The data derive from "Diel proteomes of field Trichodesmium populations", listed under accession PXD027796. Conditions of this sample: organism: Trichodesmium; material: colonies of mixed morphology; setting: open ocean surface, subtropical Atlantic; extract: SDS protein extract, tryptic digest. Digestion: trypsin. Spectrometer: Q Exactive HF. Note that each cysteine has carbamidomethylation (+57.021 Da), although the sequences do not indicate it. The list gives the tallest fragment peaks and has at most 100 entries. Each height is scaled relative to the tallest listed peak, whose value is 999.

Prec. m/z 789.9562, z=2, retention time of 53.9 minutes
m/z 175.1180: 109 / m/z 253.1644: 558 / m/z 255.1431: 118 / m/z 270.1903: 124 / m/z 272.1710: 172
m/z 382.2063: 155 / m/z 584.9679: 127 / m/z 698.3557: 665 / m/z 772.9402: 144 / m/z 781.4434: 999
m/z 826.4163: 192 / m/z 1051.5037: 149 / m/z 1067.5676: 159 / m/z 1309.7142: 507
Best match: LREILKQPQNSPR (prob. 90%)
Modifications: none; Precursor mass error: -1.5 ppm; Order taken from the database: L1-R2, E3-K6, P8-S11
Fragment ions:
m/z 175.1180: y1
m/z 253.1644: b2-17
m/z 255.1431: y2-17
m/z 270.1903: b2
m/z 272.1710: y2
m/z 382.2063: b3-17
m/z 698.3557: y6
m/z 781.4434: precursor-17^2
m/z 826.4163: y7
m/z 1309.7142: y11